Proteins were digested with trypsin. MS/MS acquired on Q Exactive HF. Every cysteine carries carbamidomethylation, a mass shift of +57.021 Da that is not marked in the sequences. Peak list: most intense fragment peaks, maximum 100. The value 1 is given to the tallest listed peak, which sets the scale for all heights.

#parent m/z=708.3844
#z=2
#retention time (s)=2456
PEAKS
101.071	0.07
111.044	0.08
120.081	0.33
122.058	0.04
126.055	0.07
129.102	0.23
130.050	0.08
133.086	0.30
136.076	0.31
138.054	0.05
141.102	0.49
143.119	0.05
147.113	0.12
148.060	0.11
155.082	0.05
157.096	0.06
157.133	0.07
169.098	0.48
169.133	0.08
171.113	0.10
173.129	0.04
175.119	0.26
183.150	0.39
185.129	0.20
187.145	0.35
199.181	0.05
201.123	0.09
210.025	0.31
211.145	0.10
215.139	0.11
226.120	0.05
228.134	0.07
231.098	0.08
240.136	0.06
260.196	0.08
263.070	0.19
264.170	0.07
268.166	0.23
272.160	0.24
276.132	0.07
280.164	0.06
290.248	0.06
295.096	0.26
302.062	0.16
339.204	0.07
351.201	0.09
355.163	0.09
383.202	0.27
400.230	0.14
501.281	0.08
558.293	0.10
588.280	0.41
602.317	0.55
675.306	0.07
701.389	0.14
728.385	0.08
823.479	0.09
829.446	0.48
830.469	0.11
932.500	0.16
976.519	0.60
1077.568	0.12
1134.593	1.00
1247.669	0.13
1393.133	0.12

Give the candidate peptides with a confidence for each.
{"APLGTFQVTTPQR": 0.99}

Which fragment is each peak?
101.071 Q immonium | 120.081 F immonium | 141.102 a2 | 143.119 int LG-CO | 169.098 b2 | 171.113 int LG | 173.129 int VT-CO | 175.119 y1 | 183.150 int PL-CO | 201.123 int VT | 211.145 int PL | 226.120 int PQ | 228.134 int QV | 264.170 b3-H2O | 268.166 int PLG | 272.160 int LGT | 276.132 int FQ | 339.204 b4 | 351.201 y6^2+ | 383.202 y3-NH3 | 400.230 y3 | 501.281 y4 | 602.317 y5 | 701.389 y6 | 829.446 y7 | 976.519 y8 | 1077.568 y9 | 1134.593 y10 | 1247.669 y11

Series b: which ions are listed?
b2 and b4.

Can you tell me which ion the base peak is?
The peak at m/z 1134.593 is assigned to y10, which represents the last 10 residues (GTFQVTTPQR), charge 1+.

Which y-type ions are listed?
y1, y3, y4, y5, y6, y7, y8, y9, y10 and y11.

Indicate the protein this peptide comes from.
Delta(14)-sterol reductase LBR (Lbr, Q3U9G9), residues 203 to 215.